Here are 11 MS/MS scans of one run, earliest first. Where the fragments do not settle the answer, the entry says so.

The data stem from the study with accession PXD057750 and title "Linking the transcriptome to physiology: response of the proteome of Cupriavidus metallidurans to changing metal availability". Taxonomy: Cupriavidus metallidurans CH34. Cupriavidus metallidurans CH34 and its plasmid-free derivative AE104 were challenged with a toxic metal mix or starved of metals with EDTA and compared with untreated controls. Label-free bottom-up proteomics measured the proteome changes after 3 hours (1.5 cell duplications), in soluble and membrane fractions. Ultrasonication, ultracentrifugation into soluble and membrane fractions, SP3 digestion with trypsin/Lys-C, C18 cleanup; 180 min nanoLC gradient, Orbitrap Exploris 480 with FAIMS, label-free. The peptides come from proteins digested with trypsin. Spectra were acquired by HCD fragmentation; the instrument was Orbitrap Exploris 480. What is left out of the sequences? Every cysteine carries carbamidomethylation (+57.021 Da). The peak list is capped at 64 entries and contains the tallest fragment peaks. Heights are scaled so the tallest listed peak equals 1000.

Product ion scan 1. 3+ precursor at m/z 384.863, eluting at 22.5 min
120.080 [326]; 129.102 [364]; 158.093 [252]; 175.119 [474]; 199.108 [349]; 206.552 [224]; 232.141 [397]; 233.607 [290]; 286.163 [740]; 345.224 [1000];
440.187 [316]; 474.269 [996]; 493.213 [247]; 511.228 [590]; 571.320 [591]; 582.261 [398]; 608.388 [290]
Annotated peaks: 345.22 -> y_3, 474.27 -> y_4, 286.16 -> y_5^2+, 571.32 -> y_5, 511.23 -> b_6, 175.12 -> y_1, 582.26 -> b_7, 232.14 -> y_2, 440.19 -> b_5, 158.09 -> y_1-17, 493.21 -> b_6-18
Leading candidate: SSHAGAAPELGR - confident
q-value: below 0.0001

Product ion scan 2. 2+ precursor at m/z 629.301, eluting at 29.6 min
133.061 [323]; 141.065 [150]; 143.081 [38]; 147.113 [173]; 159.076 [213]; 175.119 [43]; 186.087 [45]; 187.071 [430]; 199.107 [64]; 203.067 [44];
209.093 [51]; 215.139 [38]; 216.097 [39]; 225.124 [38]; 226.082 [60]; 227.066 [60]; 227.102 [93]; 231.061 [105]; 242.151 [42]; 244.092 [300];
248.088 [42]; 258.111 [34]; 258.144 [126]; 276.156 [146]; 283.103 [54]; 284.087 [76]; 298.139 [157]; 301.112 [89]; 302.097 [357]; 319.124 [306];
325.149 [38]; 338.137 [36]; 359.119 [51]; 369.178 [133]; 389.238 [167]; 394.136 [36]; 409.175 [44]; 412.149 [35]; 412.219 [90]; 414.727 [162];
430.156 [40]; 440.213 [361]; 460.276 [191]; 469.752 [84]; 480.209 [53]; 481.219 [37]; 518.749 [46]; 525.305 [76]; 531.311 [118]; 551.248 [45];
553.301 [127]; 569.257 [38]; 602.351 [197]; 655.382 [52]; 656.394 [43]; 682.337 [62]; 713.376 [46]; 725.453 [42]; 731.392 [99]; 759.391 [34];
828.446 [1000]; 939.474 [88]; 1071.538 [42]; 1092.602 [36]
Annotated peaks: 828.45 -> y_8, 187.07 -> b_2, 440.21 -> int(PEAAA), 302.10 -> b_3, 244.09 -> int(DQ), 159.08 -> a_2, 602.35 -> y_6, 460.28 -> y_4, 147.11 -> y_1, 389.24 -> y_3, 414.73 -> y_8^2+, 298.14 -> int(PEA), 276.16 -> y_2, 369.18 -> int(PEAA), 553.30 -> int(PEAAAI), 258.14 -> y_2-18, 531.31 -> y_5, 231.06 -> int(DD), 731.39 -> y_7, 227.10 -> int(PE), 939.47 -> y_9-17, 469.75 -> y_9-18^2+, 284.09 -> b_3-18, 199.11 -> int(PE-28), 359.12 -> int(DDQ), 209.09 -> int(PE-18), 713.38 -> y_7-18, 203.07 -> int(DD-28), 1071.54 -> y_10, 430.16 -> b_4, 216.10 -> int(DQ-28), 143.08 -> int(AA), 412.15 -> b_4-18
Leading candidate: ADDQPEAAAIEK - confident
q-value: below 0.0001

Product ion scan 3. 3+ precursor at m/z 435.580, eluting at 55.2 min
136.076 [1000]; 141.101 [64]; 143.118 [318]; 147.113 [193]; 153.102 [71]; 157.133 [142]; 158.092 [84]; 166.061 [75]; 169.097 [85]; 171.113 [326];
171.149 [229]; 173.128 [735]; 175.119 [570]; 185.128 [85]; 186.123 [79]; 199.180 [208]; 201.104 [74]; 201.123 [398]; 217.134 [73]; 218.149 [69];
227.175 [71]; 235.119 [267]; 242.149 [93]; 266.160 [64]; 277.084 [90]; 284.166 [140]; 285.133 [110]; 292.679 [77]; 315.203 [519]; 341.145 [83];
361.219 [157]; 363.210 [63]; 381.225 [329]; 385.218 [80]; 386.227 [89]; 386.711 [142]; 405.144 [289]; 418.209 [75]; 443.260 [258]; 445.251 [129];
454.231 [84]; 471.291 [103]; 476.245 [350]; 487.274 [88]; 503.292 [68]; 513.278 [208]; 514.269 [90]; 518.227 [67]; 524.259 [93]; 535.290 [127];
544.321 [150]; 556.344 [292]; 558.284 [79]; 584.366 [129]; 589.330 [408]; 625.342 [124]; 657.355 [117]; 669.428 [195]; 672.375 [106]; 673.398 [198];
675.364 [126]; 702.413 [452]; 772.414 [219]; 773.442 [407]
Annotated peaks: 315.20 -> b_3, 147.11 -> y_1, 535.29 -> y_5, 657.36 -> b_6, 471.29 -> y_5-64, 558.28 -> b_5
Leading candidate: KVSDQVIAGLM[+15.9949]K - probable
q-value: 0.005

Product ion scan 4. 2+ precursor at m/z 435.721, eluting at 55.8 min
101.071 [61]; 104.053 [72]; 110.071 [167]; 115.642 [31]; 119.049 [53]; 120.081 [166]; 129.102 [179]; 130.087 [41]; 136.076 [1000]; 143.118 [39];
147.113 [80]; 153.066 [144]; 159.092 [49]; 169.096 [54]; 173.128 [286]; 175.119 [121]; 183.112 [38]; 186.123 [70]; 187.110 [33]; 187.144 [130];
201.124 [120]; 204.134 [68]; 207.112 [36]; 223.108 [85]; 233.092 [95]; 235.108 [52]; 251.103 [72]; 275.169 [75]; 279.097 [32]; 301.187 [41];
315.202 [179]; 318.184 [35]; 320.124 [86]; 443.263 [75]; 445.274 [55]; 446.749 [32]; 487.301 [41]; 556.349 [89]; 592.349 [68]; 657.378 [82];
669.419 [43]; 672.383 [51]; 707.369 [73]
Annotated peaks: 136.08 -> immonium Y, 129.10 -> y_1-18, 120.08 -> immonium F, 320.12 -> int(DFG), 147.11 -> y_1, 275.17 -> y_3, 707.37 -> y_7, 251.10 -> a_2, 186.12 -> y_2-18, 592.35 -> y_6, 204.13 -> y_2, 445.27 -> y_5, 130.09 -> y_1-17, 187.11 -> y_2-17, 279.10 -> b_2
Leading candidate: YDFGLAGK - confident
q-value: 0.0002

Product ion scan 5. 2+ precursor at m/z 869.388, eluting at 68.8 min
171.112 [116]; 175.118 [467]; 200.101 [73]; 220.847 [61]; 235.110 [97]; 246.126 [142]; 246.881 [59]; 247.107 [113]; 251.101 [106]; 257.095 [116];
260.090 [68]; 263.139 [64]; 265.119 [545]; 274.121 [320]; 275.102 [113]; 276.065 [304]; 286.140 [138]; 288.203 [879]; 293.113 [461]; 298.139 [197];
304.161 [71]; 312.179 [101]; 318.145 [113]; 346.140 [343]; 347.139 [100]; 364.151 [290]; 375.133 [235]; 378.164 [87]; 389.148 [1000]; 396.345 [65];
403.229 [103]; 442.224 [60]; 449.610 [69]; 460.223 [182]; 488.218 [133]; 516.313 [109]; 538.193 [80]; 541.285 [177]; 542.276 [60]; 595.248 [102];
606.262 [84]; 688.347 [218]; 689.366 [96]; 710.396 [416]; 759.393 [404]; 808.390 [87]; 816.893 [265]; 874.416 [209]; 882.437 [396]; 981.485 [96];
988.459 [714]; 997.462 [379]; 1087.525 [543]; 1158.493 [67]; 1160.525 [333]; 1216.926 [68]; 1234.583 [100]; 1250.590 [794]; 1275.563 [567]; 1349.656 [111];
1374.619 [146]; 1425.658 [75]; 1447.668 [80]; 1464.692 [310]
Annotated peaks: 288.20 -> y_2, 1275.56 -> y_11, 265.12 -> a_2, 175.12 -> y_1, 293.11 -> b_2, 710.40 -> y_6, 882.44 -> y_8, 997.46 -> y_9, 346.14 -> b_3-18, 1160.53 -> y_10, 364.15 -> b_3, 1374.62 -> y_12, 286.14 -> int(AVD), 275.10 -> b_2-18, 516.31 -> y_4, 403.23 -> y_3, 378.16 -> int(VDY), 808.39 -> y_7-17
Leading candidate: EYAVDYDGDGHIDLR - confident
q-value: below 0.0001

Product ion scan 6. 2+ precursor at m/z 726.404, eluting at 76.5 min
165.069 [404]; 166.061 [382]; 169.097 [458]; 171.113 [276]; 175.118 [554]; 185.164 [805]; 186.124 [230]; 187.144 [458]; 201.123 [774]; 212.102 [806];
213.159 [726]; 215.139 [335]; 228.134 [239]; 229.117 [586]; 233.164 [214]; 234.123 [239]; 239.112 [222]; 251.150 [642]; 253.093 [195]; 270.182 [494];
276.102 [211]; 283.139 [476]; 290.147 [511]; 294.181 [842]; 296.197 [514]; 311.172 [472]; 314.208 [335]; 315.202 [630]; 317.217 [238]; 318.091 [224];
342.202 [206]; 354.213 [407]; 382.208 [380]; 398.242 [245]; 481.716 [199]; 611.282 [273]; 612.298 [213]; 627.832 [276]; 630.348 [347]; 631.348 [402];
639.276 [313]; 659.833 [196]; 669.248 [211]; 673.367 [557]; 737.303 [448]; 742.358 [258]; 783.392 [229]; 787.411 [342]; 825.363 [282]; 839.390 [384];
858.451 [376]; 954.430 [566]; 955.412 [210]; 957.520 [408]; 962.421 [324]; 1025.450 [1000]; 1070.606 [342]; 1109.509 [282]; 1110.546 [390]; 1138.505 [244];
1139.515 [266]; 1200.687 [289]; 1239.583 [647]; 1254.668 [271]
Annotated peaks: 201.12 -> y_2-17, 315.20 -> y_3, 673.37 -> y_6, 283.14 -> b_3, 169.10 -> b_2, 957.52 -> y_9, 354.21 -> a_4, 382.21 -> b_4, 858.45 -> y_8, 1070.61 -> y_10, 787.41 -> y_7
Leading candidate: APNVLVANPNFPAK - confident
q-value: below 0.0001
Probably co-isolated: IVTLADTVYADDR/2 at m/z 726.37, with 175.12 -> y_1, 213.16 -> b_2, 290.15 -> y_2, 314.21 -> b_3, 639.28 -> y_5, 839.39 -> y_7, 1025.45 -> y_9, 1239.58 -> y_11

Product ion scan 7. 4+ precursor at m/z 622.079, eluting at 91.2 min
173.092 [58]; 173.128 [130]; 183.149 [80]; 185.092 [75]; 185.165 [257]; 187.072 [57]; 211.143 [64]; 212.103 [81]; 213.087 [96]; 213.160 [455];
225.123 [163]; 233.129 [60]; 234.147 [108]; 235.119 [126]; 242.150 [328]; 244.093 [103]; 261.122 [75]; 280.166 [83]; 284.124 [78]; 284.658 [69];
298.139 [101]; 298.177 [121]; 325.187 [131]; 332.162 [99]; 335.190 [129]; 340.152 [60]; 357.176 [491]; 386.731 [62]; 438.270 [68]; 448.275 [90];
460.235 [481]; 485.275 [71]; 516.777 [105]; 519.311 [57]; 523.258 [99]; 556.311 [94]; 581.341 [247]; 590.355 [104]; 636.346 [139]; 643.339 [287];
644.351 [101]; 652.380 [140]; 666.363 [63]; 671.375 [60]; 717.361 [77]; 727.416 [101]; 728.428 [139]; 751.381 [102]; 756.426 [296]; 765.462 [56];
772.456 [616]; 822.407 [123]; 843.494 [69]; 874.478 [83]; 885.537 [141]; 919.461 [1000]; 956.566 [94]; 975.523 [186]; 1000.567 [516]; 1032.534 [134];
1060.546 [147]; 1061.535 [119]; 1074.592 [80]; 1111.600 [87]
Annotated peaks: 756.43 -> b_8, 643.34 -> b_7, 975.52 -> y_9, 728.43 -> a_8, 590.36 -> y_6, 727.42 -> y_7, 874.48 -> y_8, 1074.59 -> y_10, 284.12 -> b_3-17, 485.28 -> b_5, 284.66 -> b_6-18^2+, 666.36 -> y_13^2+, 519.31 -> y_5
Leading candidate: KGDAITGIPAETADAVTFHAGTTLK - probable
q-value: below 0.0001
Probably co-isolated: LQDLPNLLTSK/2 at m/z 621.36, with 234.15 -> y_2, 242.15 -> b_2, 335.19 -> y_3, 357.18 -> b_3, 448.28 -> y_4, 772.46 -> y_7, 885.54 -> y_8, 1000.57 -> y_9

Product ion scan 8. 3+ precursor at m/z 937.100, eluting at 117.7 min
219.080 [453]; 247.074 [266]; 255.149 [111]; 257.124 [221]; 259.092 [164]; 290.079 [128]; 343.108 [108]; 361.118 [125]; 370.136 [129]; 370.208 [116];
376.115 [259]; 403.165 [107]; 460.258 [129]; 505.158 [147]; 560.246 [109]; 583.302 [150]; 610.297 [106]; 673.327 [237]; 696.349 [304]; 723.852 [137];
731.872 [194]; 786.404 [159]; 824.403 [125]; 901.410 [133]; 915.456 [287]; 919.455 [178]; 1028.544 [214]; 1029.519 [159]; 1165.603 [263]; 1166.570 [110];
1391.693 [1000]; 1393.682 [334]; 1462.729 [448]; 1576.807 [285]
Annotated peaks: 1391.69 -> y_12, 219.08 -> a_2, 1462.73 -> y_13, 696.35 -> y_12^2+, 915.46 -> y_8, 247.07 -> b_2, 1165.60 -> y_10, 376.12 -> b_3, 673.33 -> y_6, 257.12 -> int(ANA), 1028.54 -> y_9, 731.87 -> y_13^2+, 259.09 -> int(EE), 786.40 -> y_7, 583.30 -> y_10^2+, 505.16 -> b_4, 290.08 -> int(CE), 361.12 -> int(EAC), 370.21 -> int(IANA), 255.15 -> y_2-17, 343.11 -> int(EAC-18), 403.17 -> int(CEI)
Leading candidate: DMEEACEIANAIAPEHLEISAENPR - probable
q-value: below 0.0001

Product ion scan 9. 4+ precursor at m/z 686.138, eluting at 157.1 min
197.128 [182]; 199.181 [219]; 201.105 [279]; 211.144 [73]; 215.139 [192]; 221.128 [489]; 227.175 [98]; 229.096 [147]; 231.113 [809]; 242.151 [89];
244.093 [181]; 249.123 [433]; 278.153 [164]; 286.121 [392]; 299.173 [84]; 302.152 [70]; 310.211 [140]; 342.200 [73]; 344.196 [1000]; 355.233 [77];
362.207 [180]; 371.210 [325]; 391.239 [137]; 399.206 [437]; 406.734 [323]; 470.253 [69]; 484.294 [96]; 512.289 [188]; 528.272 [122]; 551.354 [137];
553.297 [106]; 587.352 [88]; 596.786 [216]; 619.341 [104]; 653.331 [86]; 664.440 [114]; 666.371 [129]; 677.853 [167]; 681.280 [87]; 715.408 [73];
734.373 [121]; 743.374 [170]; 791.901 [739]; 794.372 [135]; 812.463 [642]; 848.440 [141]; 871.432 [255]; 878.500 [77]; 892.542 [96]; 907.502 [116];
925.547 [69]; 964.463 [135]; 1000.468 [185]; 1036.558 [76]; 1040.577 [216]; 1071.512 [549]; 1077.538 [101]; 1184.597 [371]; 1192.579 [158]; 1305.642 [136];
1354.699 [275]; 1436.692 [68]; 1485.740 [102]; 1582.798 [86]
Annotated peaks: 242.15 -> b_3, 299.17 -> b_4, 878.50 -> y_7, 715.41 -> b_14-18^2+
Leading candidate: GALGLVINRPIDIDMATLFDKIDLK - possible
Probably co-isolated: FTLLPMGLIAEHDLDLMK/3 at m/z 686.37, with 249.12 -> b_2, 278.15 -> y_2, 362.21 -> b_3, 391.24 -> y_3, 734.37 -> y_6, 871.43 -> y_7, 1071.51 -> y_9, 1184.60 -> y_10, 1354.70 -> y_12, 1485.74 -> y_13, 1582.80 -> y_14

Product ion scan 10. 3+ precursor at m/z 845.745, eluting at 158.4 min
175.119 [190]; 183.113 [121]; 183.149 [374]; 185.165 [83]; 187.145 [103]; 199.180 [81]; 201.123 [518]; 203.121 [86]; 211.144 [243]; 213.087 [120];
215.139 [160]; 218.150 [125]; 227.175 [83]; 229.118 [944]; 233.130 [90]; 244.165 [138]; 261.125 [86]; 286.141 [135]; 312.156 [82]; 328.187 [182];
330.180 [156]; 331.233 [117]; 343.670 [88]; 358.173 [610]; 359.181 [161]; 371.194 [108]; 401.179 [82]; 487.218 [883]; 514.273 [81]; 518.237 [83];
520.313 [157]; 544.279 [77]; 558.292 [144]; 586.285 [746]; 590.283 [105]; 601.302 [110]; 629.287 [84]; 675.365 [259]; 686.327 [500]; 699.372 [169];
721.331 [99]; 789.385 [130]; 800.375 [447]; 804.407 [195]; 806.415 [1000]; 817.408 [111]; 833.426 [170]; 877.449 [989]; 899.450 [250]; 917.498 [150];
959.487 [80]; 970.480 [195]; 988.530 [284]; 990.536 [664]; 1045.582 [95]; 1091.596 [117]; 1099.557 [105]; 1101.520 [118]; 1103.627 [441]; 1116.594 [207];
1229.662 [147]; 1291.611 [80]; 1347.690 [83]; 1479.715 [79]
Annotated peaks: 686.33 -> y_6, 800.38 -> y_7, 899.45 -> y_8, 970.48 -> y_9, 244.17 -> y_2, 789.39 -> b_8, 1101.52 -> y_10, 343.67 -> y_6^2+, 518.24 -> y_4, 959.49 -> b_10
Leading candidate: AAPDGYTIGISTVSTMAVNPACNPK - probable
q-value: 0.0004
Probably co-isolated: DLVDFMVSGPVM[+15.9949]IQALEGESAIAK/3 at m/z 846.10, with 218.15 -> y_2, 229.12 -> b_2, 328.19 -> b_3, 331.23 -> y_3, 590.28 -> b_5, 675.37 -> y_7, 804.41 -> y_8, 917.50 -> y_9, 988.53 -> y_10, 1116.59 -> y_11

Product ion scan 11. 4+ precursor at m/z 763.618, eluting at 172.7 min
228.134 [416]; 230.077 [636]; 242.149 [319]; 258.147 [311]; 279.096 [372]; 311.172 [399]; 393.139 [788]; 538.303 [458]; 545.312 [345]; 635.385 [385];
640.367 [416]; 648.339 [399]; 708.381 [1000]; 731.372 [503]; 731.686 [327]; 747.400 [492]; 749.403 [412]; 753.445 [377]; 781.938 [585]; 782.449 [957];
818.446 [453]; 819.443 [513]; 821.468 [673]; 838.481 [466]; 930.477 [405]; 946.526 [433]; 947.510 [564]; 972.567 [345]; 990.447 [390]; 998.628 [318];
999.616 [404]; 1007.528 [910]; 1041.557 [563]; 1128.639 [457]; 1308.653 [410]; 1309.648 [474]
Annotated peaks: 393.14 -> b_3, 230.08 -> b_2, 781.94 -> y_14^2+, 1041.56 -> y_18^2+, 838.48 -> y_15^2+, 228.13 -> int(IGG), 635.39 -> y_5, 753.45 -> y_13^2+, 998.63 -> y_8
Leading candidate: NDYWM[+15.9949]PM[+15.9949]DQYIGGIEHAILHLLYAR - probable
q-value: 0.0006
Probably co-isolated: QTTLPVLNLSDVDAIYAWIR/3 at m/z 763.41, with 640.37 -> b_6, 708.38 -> y_5, 821.47 -> y_6, 1007.53 -> y_8, 1308.65 -> y_11